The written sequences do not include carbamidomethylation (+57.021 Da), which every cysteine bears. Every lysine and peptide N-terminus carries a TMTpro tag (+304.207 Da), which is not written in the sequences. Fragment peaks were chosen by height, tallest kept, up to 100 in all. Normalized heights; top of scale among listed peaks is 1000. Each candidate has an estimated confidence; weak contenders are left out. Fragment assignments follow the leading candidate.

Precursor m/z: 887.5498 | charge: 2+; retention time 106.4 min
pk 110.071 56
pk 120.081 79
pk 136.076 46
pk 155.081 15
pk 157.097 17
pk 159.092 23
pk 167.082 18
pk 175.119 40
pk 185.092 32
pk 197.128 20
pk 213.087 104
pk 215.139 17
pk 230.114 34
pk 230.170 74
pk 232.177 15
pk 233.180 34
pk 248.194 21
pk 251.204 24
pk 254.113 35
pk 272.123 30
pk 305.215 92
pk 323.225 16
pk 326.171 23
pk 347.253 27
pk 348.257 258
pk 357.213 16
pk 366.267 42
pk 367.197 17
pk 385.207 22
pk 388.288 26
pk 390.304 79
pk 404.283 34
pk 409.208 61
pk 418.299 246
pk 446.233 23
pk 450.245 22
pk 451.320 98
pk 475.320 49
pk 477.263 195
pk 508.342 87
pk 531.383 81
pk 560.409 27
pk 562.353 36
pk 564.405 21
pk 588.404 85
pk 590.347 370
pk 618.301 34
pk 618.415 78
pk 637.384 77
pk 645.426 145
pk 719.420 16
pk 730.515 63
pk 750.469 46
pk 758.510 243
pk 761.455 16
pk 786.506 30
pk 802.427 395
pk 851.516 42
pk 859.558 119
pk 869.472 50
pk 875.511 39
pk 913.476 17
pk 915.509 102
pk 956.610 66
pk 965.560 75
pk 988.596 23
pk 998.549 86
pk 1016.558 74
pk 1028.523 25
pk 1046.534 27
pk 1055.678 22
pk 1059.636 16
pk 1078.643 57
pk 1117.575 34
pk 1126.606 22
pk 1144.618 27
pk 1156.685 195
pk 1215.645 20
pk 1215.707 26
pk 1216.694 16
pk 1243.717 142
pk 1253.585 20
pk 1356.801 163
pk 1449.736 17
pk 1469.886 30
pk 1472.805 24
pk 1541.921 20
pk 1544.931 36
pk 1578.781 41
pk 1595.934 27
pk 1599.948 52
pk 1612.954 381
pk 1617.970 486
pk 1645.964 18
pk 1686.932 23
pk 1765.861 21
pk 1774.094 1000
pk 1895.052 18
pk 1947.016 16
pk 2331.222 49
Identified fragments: [(120.081, "immonium F"), (175.119, "y1"), (305.215, "whole tag"), (390.304, "a1"), (418.299, "b1"), (531.383, "b2"), (618.415, "b3"), (719.420, "y6"), (758.510, "a5"), (786.506, "b5"), (875.511, "y8"), (956.610, "b7"), (988.596, "y9"), (1055.678, "b8"), (1059.636, "y10"), (1156.685, "y11"), (1243.717, "y12"), (1356.801, "y13"), (1774.094, "p")]
Interpretation: LLSPALGVVFLNAR (very high)
Molecular formula: C77[13C]7H141N19[15N]2O20
Mass error: +0.7 ppm
Backbone bonds with an ion: 9 of 13
Organism: Rattus norvegicus
Neutral mass: 1773.085 Da
Order not fixed by the main ion series: V9-A13

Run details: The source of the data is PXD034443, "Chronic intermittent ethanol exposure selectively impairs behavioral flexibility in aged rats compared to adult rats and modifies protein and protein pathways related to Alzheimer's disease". Organism of origin: Rattus norvegicus. Recorded for this sample: material: hippocampus; time: young adult (8 weeks old at start); tmt mix: ethanol gavage and water gavage rats; fraction: 8. The peptides come from proteins digested with trypsin. Acquired on Q Exactive HF.